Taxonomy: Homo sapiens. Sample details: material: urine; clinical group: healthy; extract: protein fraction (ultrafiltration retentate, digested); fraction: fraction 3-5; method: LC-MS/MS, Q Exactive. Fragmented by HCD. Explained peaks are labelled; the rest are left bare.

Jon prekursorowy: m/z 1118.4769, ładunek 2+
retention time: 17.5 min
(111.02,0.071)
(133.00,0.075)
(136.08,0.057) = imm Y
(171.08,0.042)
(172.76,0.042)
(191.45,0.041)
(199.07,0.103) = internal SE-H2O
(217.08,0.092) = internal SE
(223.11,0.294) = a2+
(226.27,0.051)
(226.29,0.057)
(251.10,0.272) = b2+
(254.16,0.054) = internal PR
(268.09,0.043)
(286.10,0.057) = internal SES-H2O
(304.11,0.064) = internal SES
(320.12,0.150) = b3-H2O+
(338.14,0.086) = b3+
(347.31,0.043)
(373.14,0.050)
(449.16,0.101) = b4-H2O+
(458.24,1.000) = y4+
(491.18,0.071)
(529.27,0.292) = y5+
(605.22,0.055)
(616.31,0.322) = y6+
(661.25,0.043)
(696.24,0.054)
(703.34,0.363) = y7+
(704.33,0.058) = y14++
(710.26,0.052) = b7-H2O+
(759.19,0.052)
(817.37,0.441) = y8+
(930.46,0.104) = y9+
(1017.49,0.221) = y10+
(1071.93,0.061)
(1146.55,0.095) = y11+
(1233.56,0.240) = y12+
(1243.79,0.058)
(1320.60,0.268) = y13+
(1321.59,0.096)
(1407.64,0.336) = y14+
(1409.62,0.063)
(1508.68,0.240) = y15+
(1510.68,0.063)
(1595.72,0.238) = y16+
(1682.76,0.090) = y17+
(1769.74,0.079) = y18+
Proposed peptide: SYSESSSTSSSESLNSSAPRGE
Confidence in the match: 99%
Alternatives: none
Mods: none
Elemental formula: C87H138N26O43
Calculated mass: 2234.9411 Da
Error: -0.8 ppm
Cleavages seen: 17 of 21
Source protein: Protein HEG homolog 1 (HEG1, Q9ULI3)
Species: Homo sapiens
Precursor neutral mass: 2234.939 Da
Residues the ladder does not order: S1-Y2, P19-E22